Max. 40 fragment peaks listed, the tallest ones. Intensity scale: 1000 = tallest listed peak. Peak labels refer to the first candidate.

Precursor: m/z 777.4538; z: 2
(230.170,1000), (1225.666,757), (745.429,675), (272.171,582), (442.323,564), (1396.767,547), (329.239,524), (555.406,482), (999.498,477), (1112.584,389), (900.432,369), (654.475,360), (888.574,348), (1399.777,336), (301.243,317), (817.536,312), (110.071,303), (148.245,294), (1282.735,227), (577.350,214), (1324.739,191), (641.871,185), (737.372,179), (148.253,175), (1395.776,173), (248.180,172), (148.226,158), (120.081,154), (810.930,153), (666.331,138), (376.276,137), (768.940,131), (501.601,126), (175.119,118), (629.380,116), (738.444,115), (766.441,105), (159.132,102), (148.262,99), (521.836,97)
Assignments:
mz,ion
175.12,y1
272.17,y2
666.33,y5
737.37,y6
900.43,y7
999.50,y8
1112.58,y9
1225.67,y10
329.24,b1
442.32,b2
555.41,b3
654.48,b4
817.54,b5
888.57,b6
577.35,b8^2
1282.74,b9
641.87,b9^2
301.24,a1
768.94,prec-NH3^2
110.07,imm. H
230.17,whole tag
Possible identities:
1) [TMT6plex]-VLIVYAHQEPR - 99%
Mods: a TMT 6/10/11-plex tag on the N-terminus; Chemical formula: C69[13C]4H117N18[15N]O18; Precursor mass error: +0.1 ppm; Bond coverage: 9 of 10; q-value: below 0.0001; Source protein: N-ribosyldihydronicotinamide:quinone dehydrogenase 2 (NQO2, A0ABI7XSZ0); Organism: Felis catus; Neutral mass: 1552.893 Da

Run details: Sample organism: Felis catus. Sample conditions: material: kidney cortex. Protein cleavage by trypsin. MS instrument: Orbitrap Fusion Lumos.